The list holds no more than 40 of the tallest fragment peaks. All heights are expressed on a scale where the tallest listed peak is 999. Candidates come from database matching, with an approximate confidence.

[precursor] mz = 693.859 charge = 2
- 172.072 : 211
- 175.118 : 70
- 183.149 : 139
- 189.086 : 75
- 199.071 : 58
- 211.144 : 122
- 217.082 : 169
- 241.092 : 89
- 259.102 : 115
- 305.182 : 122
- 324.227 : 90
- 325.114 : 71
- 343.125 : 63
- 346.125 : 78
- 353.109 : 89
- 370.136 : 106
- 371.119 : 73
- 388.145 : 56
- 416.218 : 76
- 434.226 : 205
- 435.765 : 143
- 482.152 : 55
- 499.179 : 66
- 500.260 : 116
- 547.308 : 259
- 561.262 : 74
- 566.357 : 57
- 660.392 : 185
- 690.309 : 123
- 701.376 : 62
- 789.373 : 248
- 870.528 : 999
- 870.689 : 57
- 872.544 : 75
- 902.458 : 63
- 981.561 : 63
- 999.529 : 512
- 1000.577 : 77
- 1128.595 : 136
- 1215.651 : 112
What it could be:
1. GNSEEPIIIETGK - firm
PTMs: none | Formula: C59H99N15O23 | Theoretical neutral mass: 1385.7038 Da | Explained intensity: 68% | Backbone bonds with an ion: 8 of 12 | Protein match: Polyribonucleotide nucleotidyltransferase (pnp, O66593) | Protein's organism: Aquifex aeolicus | Specificity: one end was not made by the enzyme
Annotated peaks: 172.072 is b2+, 183.149 is int. PI-CO, 189.086 is int. SE-CO, 199.071 is int. SE-H2O, 211.144 is int. PI, 217.082 is int. SE, 241.092 is b3-H2O+, 259.102 is b3+, 305.182 is y3+, 324.227 is int. PII, 346.125 is int. SEE, 370.136 is b4-H2O+, 371.119 is b4-NH3+, 388.145 is b4+, 416.218 is y4-H2O+, 434.226 is y4+, 435.765 is y8++, 499.179 is b5-H2O+, 547.308 is y5+, 566.357 is int. PIIIE, 660.392 is y6+, 870.528 is y8+, 981.561 is y9-H2O+, 1128.595 is y10+, 1215.651 is y11+

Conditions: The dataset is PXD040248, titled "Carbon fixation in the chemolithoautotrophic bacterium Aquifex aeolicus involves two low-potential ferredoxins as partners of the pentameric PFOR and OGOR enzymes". This one is from Aquifex aeolicus. Recorded for this sample: strain: VF5; material: cells; medium: SME mineral medium with thiosulfate under H2/CO2; time: late exponential phase; extract: total protein extract (5% SDS), S-Trap digestion. Proteins were proteolysed with trypsin. For these measurements the instrument was Q Exactive and fragmentation was done by HCD.